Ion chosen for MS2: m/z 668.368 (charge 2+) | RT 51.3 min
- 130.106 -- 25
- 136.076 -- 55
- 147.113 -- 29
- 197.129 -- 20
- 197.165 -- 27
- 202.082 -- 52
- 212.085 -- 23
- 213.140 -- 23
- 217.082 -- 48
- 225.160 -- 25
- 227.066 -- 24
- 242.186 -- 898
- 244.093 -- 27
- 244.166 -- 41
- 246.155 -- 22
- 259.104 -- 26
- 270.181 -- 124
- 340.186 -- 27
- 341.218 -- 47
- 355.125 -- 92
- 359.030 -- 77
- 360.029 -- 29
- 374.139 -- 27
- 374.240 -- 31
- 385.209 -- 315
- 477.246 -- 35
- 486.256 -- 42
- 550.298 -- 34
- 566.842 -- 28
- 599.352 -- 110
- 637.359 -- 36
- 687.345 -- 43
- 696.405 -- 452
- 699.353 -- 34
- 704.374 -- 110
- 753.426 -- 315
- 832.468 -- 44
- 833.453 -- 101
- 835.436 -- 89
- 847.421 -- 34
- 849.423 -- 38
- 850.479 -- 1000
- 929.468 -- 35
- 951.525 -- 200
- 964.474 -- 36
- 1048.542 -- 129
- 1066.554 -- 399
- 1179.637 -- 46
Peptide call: [Carbamidomethyl]-VLDTPGPPQNLK - fairly high
PTMs: carbamidomethylation on the N-terminus
Chemical formula: C59H98N16O19
Matched intensity: 78%
Backbone bonds with an ion: 9 of 11
Peak assignments:
147.113	y_1
374.240	y_3
599.352	y_5
696.405	y_6
753.426	y_7
850.479	y_8
951.525	y_9
1066.554	y_10
1179.637	y_11
270.181	b_2
385.209	b_3
486.256	b_4
833.453	y_8-NH3
1048.542	y_10-H2O
242.186	a_2
217.082	int DT
477.246	int PGPPQ
550.298	int PPQNL

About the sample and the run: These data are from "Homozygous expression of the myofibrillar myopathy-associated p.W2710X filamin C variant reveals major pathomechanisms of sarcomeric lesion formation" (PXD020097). The sample was taken from Mus musculus. Sample conditions: material: soleus muscle fiber sarcoplasm, laser-microdissected; extract: tryptic digest. The proteins were cleaved with trypsin. Note that the instrument was Q Exactive.